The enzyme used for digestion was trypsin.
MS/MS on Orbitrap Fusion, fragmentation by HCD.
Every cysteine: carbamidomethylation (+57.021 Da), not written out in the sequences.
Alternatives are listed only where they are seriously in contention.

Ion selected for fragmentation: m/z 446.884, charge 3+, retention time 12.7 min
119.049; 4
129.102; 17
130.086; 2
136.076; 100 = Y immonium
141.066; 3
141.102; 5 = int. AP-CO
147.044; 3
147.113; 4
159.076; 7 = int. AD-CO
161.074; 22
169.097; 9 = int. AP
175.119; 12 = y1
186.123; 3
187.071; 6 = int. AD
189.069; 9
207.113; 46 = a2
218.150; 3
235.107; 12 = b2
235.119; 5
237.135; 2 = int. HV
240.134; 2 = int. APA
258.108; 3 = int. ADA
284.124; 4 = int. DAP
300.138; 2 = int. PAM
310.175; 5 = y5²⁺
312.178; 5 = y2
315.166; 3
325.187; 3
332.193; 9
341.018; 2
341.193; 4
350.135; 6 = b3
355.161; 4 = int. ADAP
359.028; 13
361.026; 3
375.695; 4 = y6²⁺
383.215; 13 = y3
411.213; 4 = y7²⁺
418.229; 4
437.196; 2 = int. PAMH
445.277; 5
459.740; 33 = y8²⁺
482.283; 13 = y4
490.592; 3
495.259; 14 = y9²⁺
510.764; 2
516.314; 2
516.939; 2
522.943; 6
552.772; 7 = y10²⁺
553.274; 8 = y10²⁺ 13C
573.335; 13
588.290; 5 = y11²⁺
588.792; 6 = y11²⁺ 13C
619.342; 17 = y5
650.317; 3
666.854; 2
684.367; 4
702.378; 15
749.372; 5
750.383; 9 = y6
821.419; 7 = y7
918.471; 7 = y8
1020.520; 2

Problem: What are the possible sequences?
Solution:
  YADAPAMHVAHR, 99%